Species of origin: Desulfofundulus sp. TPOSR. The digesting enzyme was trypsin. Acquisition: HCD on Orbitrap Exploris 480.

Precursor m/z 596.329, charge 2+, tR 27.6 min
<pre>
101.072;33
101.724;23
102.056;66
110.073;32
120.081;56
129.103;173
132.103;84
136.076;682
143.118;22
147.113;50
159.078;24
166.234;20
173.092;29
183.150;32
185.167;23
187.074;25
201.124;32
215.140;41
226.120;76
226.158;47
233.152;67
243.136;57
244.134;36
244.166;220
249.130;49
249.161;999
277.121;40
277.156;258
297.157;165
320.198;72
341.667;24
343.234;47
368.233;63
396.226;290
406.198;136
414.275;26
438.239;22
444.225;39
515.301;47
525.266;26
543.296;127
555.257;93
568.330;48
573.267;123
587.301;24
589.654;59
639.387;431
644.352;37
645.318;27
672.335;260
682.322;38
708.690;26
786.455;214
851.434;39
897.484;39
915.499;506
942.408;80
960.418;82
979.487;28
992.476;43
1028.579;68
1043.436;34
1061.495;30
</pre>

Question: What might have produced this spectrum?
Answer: YIEFPQAVPK, 99%

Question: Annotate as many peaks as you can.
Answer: y(1) at 147.113 | y(2) at 244.166 | y(3) at 343.234 | y(4) at 414.275 | y(6) at 639.387 | y(6)++ at 320.198 | y(7) at 786.455 | y(8) at 915.499 | y(9) at 1028.579 | b(2) at 277.156 | b(3) at 406.198 | y(1)-H2O at 129.103 | y(2)-H2O at 226.158 | y(8)-H2O at 897.484 | a(2) at 249.161 | internal-IE-CO at 215.140 | internal-PQ at 226.120 | internal-IE at 243.136 | internal-EF at 277.121 | internal-PQA at 297.157 | internal-PQAV at 396.226 | internal-FPQA at 444.225 | immonium Q at 101.072 | immonium E at 102.056 | immonium F at 120.081 | immonium Y at 136.076

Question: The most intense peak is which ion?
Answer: Ion: a(2). m/z: 249.161. Corresponds to the first 2 residues (YI), charge 1+, minus CO.

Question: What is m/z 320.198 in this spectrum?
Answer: You are looking at y(6)++ at m/z 320.198, which corresponds to the last 6 residues (PQAVPK), charge 2+.